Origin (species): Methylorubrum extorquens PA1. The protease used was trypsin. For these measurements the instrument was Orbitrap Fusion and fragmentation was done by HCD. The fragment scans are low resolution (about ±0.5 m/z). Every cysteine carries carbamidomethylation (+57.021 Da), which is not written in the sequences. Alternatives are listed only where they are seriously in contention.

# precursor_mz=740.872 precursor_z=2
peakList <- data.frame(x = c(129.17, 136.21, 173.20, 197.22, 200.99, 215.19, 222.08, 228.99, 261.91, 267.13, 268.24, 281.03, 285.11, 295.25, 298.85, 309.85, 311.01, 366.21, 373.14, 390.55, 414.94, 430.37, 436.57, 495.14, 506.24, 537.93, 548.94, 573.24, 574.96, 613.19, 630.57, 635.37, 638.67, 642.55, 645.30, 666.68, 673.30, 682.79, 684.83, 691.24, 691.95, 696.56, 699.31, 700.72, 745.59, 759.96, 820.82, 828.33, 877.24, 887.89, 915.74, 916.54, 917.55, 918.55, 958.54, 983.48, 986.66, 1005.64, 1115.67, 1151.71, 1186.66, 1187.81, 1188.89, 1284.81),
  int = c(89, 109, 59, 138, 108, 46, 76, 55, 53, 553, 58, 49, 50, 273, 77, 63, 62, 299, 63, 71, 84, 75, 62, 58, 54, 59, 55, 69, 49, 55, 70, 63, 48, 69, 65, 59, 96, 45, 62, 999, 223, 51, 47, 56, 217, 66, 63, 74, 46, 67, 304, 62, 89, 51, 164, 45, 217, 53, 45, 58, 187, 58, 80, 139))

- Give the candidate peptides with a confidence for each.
  MYAEAGLDAEGILK
P(correct): 99%

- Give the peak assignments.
  267.13 a2; 915.74 y9; 366.21 b3; 295.25 b2; 986.66 y10; 745.59 y7; 1186.66 y12; 136.21 Y immonium; 129.17 y1-H2O; 430.37 y4; 630.57 y6; 1187.81 y12 13C; 495.14 b4; 1115.67 y11

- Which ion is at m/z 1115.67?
  m/z 1115.67 is due to y11, that is, the last 11 residues (EAGLDAEGILK), charge 1+.